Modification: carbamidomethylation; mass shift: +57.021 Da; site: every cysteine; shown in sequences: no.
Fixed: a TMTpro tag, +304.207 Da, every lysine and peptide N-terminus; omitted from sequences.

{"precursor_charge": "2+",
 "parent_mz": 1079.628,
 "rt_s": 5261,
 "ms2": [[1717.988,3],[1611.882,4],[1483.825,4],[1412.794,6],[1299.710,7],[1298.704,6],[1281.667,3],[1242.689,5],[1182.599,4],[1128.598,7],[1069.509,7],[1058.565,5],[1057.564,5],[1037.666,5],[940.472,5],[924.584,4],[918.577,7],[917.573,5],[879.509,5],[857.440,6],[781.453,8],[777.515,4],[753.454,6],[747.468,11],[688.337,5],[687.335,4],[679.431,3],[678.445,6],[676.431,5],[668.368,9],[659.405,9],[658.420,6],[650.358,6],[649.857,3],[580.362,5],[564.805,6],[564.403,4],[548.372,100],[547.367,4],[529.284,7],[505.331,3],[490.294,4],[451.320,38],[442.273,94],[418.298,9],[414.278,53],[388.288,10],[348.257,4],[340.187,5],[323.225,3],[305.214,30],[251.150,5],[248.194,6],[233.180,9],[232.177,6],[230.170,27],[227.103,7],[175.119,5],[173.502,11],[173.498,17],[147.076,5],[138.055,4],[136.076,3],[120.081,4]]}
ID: HPELFEALGIAQPK
Confidence: very strong
Could also be: none in contention
PTMs: only the fixed ones
Calculated mass: 2157.2443 Da
Intensity explained: 65%
Cleavages seen: 11 of 13
Protein match: 26S proteasome regulatory subunit 8 (Psmc5, P62198)
Residues: 171-184
Protein's organism: Rattus norvegicus
Precursor neutral mass: 2157.241 Da
Residues the ladder does not order: P2-E3, F5-E6
Annotated peaks:
ion	m/z
imm. F	120.081
int PE	227.103
intact tag	305.214
int PEL	340.187
a1	414.278
b1	442.273
y1	451.320
y2	548.372
b7++	564.805
b9++	649.857
b3-H2O	650.358
y3-H2O	658.420
y3-NH3	659.405
b3	668.368
y3	676.431
int PELFEA	687.335
y4	747.468
a4	753.454
b4	781.453
y6	917.573
b6	1057.564
b6 isotope	1058.565
b7	1128.598
b9	1298.704
b9 isotope	1299.710

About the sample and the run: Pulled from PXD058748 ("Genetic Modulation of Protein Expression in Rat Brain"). Sample source (organism): Rattus norvegicus. The sample: material: whole brain. Cleaved with trypsin. Data were collected with HCD fragmentation on Orbitrap Fusion.